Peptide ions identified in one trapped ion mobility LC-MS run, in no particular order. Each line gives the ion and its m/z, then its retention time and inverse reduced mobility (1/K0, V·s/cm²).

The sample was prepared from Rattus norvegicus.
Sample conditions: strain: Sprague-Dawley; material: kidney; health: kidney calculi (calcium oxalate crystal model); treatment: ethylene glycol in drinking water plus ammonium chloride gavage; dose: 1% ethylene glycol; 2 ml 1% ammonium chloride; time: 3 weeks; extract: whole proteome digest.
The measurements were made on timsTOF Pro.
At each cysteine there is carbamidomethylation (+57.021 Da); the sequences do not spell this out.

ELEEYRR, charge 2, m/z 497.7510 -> 1/K0 0.869, RT 8.6 min
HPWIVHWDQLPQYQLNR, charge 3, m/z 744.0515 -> 1/K0 0.930, RT 64.2 min
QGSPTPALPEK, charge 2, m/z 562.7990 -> 1/K0 0.901, RT 20.0 min
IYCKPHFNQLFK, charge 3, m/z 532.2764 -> 1/K0 0.857, RT 34.9 min
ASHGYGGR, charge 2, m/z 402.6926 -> 1/K0 0.772, RT 5.0 min
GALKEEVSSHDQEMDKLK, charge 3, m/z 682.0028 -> 1/K0 0.937, RT 18.5 min
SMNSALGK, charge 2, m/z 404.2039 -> 1/K0 0.763, RT 10.1 min
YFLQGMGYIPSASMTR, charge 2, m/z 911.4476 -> 1/K0 1.140, RT 73.3 min
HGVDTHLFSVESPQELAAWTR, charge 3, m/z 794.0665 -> 1/K0 0.970, RT 68.0 min
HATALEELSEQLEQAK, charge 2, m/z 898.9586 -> 1/K0 1.139, RT 62.3 min
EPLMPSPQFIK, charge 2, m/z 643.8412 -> 1/K0 0.968, RT 59.7 min
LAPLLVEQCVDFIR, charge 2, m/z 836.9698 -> 1/K0 1.145, RT 79.1 min
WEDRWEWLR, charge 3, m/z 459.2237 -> 1/K0 0.788, RT 58.8 min
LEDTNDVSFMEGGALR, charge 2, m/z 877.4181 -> 1/K0 1.107, RT 55.9 min
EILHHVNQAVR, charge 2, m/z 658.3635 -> 1/K0 0.988, RT 10.7 min
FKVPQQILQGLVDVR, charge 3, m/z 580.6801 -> 1/K0 0.863, RT 77.5 min
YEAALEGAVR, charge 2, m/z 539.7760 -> 1/K0 0.879, RT 26.8 min
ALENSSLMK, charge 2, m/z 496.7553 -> 1/K0 0.858, RT 19.7 min
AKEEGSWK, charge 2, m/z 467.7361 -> 1/K0 0.819, RT 7.4 min
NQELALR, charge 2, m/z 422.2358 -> 1/K0 0.804, RT 18.8 min
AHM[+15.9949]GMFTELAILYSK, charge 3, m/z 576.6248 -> 1/K0 0.826, RT 71.9 min
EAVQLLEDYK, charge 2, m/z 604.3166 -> 1/K0 0.929, RT 46.5 min
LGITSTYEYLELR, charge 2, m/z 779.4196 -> 1/K0 1.096, RT 71.2 min
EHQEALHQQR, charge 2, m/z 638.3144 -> 1/K0 0.956, RT 6.3 min
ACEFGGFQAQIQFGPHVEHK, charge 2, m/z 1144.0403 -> 1/K0 1.295, RT 53.8 min
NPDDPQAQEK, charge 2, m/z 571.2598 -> 1/K0 0.886, RT 6.6 min
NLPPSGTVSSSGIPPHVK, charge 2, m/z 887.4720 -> 1/K0 1.223, RT 31.7 min
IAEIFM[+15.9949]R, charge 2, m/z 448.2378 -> 1/K0 0.803, RT 34.4 min
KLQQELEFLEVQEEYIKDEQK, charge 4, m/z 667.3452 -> 1/K0 0.908, RT 67.3 min
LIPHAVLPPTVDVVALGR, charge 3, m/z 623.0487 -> 1/K0 0.869, RT 74.0 min
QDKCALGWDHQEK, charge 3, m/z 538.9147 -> 1/K0 0.863, RT 13.1 min
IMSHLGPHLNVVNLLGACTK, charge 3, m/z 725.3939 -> 1/K0 0.969, RT 62.9 min
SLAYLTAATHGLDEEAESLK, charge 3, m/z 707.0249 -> 1/K0 0.975, RT 66.9 min
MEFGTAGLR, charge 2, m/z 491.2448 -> 1/K0 0.863, RT 37.1 min
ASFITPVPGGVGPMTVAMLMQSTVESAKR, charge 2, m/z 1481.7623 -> 1/K0 1.357, RT 85.9 min
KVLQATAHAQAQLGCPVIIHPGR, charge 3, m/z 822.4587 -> 1/K0 1.083, RT 34.2 min
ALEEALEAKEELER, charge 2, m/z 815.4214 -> 1/K0 1.165, RT 39.7 min
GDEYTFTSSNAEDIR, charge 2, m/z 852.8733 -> 1/K0 1.096, RT 36.5 min